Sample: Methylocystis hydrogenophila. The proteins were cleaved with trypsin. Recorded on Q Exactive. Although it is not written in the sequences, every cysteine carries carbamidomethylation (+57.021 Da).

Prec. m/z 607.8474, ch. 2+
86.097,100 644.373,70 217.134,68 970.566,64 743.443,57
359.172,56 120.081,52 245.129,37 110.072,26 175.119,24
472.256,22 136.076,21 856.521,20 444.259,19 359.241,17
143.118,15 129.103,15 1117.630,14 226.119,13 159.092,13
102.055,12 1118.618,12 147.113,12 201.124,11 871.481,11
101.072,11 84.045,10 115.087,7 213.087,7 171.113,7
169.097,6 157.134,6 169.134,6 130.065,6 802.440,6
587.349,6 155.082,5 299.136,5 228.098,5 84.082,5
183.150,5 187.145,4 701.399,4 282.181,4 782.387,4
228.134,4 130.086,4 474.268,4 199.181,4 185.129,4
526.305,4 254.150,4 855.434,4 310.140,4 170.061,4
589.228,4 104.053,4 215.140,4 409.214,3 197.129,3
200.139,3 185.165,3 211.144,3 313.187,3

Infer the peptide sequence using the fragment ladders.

For the precursor at m/z 607.8474 in charge state 2+, the neutral mass is 1213.680 Da.

y series, reading in from the C-terminus, initial value water plus a proton (19.018):
y1 175.119: +156.101 = R
y3 359.241: +184.122 = a gap that fits A + L/I (order open)
y4 474.268: +115.027 = D
y5 587.349: +113.081 = L/I
y6 644.373: +57.024 = G
y7 743.443: +99.070 = V
y8 856.521: +113.078 = L/I
y9 970.566: +114.045 = N
y10 1117.630: +147.064 = F
Last y -> MH+ (whole peptide): 97.06 = P

Series: b; read from: N-terminus; start: a proton (1.007):
b2 245.129: +244.122 = a gap that fits F + P, or L/I + M (order open)
b3 359.172: +114.043 = N
b4 472.256: +113.084 = L/I

From these steps alone: PFNLVGLD{184.122}R. L is written for L/I.

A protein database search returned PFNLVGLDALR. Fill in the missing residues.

184.122 = AL (calculated 184.121)
Calculated mass 1213.682 Da; observed 1213.680 Da.

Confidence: 0.99
Fragment matches:
175.119  y1
359.241  y3
474.268  y4
587.349  y5
644.373  y6
743.443  y7
856.521  y8
970.566  y9
1117.630  y10
245.129  b2
359.172  b3
472.256  b4
217.134  a2
444.259  a4
143.118  internal-GL-28
157.134  internal-AL-28
171.113  internal-GL
185.129  internal-AL
200.139  internal-NL-28
228.134  internal-NL
86.097  imm(L/I)
120.081  imm(F)